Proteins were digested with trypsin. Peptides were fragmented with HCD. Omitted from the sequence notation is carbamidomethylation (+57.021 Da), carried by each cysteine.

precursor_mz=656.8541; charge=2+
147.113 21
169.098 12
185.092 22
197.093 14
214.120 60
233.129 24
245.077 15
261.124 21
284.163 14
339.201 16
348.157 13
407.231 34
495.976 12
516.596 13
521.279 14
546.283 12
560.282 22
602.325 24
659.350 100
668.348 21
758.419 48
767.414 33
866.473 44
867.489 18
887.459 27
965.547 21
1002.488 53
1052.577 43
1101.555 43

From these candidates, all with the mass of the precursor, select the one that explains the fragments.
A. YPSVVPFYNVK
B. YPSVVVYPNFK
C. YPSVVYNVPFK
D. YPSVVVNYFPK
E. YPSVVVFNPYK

E, peptide YPSVVVFNPYK. Counting the matched b and y ions gives 8 for A, 9 for B, 8 for C, 9 for D and 11 for E.

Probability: 99%
Identified fragments:
147.11 → y1
233.13 → a2
261.12 → b2
284.16 → internal PSV
348.16 → b3
407.23 → y3
521.28 → y4
546.28 → b5
668.35 → y5
767.41 → y6
866.47 → y7
965.55 → y8
1052.58 → y9